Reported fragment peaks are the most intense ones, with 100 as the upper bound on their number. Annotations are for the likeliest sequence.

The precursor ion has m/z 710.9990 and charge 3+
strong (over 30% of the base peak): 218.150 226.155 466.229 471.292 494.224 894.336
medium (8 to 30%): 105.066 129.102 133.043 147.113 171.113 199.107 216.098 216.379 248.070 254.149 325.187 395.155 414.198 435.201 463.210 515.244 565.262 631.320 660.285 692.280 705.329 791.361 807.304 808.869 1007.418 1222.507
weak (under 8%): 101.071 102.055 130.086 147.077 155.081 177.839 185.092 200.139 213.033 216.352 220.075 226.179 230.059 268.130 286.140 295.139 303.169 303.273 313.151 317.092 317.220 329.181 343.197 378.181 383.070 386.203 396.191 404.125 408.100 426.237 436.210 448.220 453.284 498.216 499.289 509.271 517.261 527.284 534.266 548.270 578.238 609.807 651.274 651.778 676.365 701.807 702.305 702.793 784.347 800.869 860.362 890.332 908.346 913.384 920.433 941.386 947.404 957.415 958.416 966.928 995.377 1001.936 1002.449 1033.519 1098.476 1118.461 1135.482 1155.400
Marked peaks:
* 101.071 = immonium Q
* 102.055 = immonium E
* 129.102 = y1-H2O
* 130.086 = y1-NH3
* 147.113 = y1
* 185.092 = b4-NH3 2+
* 200.139 = b2
* 329.181 = b3
* 386.203 = b4
* 396.191 = y7 2+
* 498.216 = b5-NH3
* 515.244 = b5
* 517.261 = y9 2+
* 548.270 = y5
* 609.807 = y11 2+
* 676.365 = y6
* 705.329 = precursor-NH3 3+
* 784.347 = b8
* 808.869 = y15 2+
* 913.384 = b9
* 920.433 = y8
* 957.415 = y18-H2O 2+
* 1001.936 = y19 2+
* 1033.519 = y9
* 1098.476 = b11
Peptide call: KAEGEPGDEGQLEDKGSQEK [fairly high, 90%]
Modifications: none; Molecular formula: C86H139N25O38; Monoisotopic mass: 2129.9713 Da; Bonds covered: 13 of 19; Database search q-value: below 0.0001; Protein match: Transcription elongation factor A protein-like 6 (TCEAL6, Q6IPX3); Position in protein: 49-68; Species: Homo sapiens; Observed mass: 2129.975 Da; Order not fixed by the main ion series: P6-D8, G10-Q11, G16-E19

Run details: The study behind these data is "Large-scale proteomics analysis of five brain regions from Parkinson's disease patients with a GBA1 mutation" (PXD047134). The material is from Homo sapiens. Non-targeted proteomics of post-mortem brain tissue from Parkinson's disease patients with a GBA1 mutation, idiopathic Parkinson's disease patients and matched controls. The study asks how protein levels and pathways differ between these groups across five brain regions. Tissue lysed in 5% SDS, S-Trap digestion with trypsin, nanoUPLC C18 (T3 HSS) 150 min gradient, Q Exactive HFX, data-dependent acquisition Top20. Sample conditions: material: brain tissue; clinical group: idiopathic Parkinson's disease. Peptides were generated by digestion with trypsin. Which fragmentation method? HCD.